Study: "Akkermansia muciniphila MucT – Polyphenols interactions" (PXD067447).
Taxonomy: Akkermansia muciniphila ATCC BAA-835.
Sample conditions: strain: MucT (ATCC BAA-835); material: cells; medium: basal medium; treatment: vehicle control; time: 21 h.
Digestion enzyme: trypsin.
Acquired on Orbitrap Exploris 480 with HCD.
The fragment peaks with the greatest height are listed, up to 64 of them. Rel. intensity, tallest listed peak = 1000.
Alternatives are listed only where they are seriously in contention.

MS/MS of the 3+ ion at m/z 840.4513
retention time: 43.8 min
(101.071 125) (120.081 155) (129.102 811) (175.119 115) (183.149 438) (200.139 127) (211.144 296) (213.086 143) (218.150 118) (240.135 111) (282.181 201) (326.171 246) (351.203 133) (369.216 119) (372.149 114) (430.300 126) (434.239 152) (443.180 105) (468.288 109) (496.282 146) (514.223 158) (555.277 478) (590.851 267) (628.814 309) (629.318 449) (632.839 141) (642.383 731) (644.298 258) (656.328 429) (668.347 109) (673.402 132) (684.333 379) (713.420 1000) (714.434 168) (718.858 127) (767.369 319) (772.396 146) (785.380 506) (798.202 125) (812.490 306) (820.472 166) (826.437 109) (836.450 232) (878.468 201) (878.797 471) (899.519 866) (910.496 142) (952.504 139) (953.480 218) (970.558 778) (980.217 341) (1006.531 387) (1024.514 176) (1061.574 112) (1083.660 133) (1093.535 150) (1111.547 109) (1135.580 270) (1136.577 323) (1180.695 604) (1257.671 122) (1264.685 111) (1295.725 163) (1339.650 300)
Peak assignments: 218.150 y2+ +AK, 430.300 y4+ +LV, 642.383 y6+ +PD, 713.420 y7+ +A, 812.490 y8+ +V, 899.519 y9+ +S, 970.558 y10+ +A, 1180.695 y12+ +PL, 590.851 y12++, 1295.725 y13+ +D, 372.149 b4+, 514.223 b6+ +AA, 684.333 b8+ +GL, 785.380 b9+ +T, 953.480 b11+ +PA, 1024.514 b12+ +A, 1111.547 b13+ +S, 1339.650 b15+ +LD, 129.102 y1-H2O+, 200.139 y2-H2O+, 767.369 b9-H2O+, 1093.535 b13-H2O+, 101.071 a2+, 183.149 int. PL-CO, 211.144 int. PL, 213.086 int. DP, 240.135 int. PAA, 282.181 int. PLA, 326.171 int. LDP, 369.216 int. GLTP, 555.277 int. PAASLD
Call: AGQDAAGLTPAASLDPLASVAPDLVAK (99%)
PTMs: none
Share of listed intensity explained: 61%
Bond coverage: 16 of 26
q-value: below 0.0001
From protein: Uncharacterized protein (Amuc_0513, B2UNY1)
Species: Akkermansia muciniphila